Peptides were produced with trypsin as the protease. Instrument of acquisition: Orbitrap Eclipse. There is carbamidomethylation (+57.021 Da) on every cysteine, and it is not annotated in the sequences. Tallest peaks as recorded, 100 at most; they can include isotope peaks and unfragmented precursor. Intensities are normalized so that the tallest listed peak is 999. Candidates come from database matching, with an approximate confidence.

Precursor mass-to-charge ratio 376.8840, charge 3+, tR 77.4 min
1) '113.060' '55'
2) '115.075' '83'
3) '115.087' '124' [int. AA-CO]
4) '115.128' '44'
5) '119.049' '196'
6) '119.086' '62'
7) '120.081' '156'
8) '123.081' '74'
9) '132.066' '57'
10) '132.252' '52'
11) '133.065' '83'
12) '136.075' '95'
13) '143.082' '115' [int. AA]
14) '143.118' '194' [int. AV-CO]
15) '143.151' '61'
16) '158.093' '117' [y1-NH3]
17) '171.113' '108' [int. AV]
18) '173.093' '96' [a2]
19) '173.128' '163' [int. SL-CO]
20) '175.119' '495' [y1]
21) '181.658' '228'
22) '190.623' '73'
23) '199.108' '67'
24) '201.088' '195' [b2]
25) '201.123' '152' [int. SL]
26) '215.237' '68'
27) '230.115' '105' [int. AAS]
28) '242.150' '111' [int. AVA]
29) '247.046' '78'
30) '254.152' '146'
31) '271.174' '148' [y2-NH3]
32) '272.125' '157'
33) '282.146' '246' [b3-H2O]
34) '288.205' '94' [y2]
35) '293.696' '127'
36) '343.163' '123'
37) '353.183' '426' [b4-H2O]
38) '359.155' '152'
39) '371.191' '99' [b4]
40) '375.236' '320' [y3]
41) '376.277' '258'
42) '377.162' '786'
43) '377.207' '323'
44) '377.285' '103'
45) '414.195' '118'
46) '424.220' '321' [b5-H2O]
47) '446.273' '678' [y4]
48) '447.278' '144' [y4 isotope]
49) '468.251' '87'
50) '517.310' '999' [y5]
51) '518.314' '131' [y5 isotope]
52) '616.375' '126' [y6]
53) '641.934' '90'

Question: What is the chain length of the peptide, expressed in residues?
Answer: 12 residues long.

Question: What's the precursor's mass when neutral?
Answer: 1127.630 Da = 3 × (m/z − 1.00728).

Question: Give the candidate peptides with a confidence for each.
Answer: EAVAAAVAASLR
Estimated probability: 0.99

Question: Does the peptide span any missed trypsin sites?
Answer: None present.